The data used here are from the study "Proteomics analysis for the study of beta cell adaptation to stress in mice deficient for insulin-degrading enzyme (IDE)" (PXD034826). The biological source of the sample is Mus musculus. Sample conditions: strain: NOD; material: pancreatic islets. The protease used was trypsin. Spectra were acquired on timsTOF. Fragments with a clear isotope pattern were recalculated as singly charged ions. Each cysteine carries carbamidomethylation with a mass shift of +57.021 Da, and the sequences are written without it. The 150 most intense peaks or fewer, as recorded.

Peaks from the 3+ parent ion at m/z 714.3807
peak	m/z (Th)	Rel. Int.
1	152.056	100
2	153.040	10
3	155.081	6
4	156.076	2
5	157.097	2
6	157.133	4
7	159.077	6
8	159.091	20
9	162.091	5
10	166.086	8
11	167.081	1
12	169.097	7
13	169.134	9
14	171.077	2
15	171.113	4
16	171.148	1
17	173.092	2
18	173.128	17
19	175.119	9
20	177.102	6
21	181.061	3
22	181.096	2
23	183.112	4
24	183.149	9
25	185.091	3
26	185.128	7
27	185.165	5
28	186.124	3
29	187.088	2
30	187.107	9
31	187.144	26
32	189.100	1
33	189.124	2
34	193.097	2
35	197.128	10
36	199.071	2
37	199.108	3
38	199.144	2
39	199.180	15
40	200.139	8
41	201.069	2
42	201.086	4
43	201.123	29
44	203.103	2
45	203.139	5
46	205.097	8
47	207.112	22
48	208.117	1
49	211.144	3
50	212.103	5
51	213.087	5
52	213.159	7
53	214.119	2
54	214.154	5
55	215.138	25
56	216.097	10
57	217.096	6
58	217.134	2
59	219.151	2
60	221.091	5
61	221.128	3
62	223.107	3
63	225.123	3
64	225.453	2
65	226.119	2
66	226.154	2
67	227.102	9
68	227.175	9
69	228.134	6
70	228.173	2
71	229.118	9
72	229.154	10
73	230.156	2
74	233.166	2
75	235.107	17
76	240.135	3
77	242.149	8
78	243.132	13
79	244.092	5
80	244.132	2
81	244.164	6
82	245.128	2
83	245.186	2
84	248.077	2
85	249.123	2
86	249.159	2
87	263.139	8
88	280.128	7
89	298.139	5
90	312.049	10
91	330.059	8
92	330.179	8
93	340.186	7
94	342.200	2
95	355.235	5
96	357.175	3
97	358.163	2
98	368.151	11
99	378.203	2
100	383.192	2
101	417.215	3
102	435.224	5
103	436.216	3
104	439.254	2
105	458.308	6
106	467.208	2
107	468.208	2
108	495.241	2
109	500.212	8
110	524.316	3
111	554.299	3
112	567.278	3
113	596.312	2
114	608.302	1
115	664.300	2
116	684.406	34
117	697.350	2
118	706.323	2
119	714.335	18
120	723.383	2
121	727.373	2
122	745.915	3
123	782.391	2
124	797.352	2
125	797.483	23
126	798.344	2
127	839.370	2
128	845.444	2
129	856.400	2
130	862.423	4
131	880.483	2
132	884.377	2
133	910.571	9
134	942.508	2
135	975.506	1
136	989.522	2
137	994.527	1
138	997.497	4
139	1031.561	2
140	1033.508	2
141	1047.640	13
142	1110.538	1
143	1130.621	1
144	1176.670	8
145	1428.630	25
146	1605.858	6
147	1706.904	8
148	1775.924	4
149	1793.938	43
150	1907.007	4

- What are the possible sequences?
  FSISTDNSLEHILPELGIR
Conf.: 99%

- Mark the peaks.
  175.119 [y1], 458.308 [y4], 684.406 [y6], 797.483 [y7], 910.571 [y8], 1047.640 [y9], 524.316 [y9++], 1176.670 [y10], 745.915 [y13++], 1605.858 [y14], 1706.904 [y15], 1793.938 [y16], 1907.007 [y17], 235.107 [b2], 435.224 [b4], 845.444 [y15-NH3++], 1775.924 [y16-H2O], 217.096 [b2-H2O], 330.179 [b3-H2O], 417.215 [b4-H2O], 207.112 [a2], 340.186 [int LPE], 208.117 [a2 isotope]

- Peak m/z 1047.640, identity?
  The ion observed at m/z 1047.640 is y9. It represents the last 9 residues (HILPELGIR), charge 1+.

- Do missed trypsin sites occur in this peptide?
  Count: 0.

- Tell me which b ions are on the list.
  b2 and b4.

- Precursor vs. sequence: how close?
  That is an error of +1.8 ppm, since the calculated m/z is 714.3794.